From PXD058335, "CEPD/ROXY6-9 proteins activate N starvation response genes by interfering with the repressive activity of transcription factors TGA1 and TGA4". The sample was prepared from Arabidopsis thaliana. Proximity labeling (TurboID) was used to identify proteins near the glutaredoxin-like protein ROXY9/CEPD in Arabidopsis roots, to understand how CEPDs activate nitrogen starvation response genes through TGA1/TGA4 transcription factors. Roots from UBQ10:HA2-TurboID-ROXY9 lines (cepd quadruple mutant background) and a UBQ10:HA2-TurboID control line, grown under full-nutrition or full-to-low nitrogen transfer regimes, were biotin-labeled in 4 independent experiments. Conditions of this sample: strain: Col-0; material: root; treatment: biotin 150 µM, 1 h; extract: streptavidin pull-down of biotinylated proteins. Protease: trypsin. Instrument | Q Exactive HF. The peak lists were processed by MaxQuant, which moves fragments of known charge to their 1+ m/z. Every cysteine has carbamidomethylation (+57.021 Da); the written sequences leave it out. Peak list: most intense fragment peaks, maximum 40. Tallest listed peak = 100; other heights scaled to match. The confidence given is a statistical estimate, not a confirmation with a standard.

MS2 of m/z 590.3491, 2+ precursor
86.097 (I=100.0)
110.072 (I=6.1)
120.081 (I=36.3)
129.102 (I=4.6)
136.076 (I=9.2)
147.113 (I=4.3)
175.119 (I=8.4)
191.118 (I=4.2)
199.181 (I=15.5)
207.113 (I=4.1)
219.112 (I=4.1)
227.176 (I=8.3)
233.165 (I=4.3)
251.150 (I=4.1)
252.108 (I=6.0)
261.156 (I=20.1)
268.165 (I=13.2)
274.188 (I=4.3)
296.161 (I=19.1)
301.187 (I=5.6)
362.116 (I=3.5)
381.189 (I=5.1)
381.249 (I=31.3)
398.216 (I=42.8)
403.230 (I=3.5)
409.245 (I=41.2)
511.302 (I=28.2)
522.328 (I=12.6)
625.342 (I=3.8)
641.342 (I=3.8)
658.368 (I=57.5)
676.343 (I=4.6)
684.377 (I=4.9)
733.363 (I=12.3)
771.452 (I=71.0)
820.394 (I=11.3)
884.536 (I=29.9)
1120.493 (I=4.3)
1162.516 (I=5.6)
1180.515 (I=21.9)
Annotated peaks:
86.097 imm(L/I)
771.452 y6
658.368 y5
398.216 y3
409.245 b4
120.081 imm(F)
381.249 a4
884.536 y7
511.302 y4
261.156 y2
296.161 b3
199.181 internal-II-CO
268.165 a3
522.328 b5
227.176 internal-II
110.072 imm(H)
252.108 internal-HN
381.189 y3-NH3
129.102 y1-H2O
147.113 y1
251.150 internal-IH
641.342 y5-NH3
Candidate peptides:
1. [-17.0265]-QAIILFIHNK (prob. 99%)
Mods: cyclisation to pyroglutamate on the N-terminus; Calculated monoisotopic mass: 1178.6812 Da; Precursor mass error: +2.1 ppm; Share of listed intensity explained: 82%; Cleavages seen: 7 of 9; Measured neutral mass: 1178.684 Da; Residues the ladder does not order: Q1-I3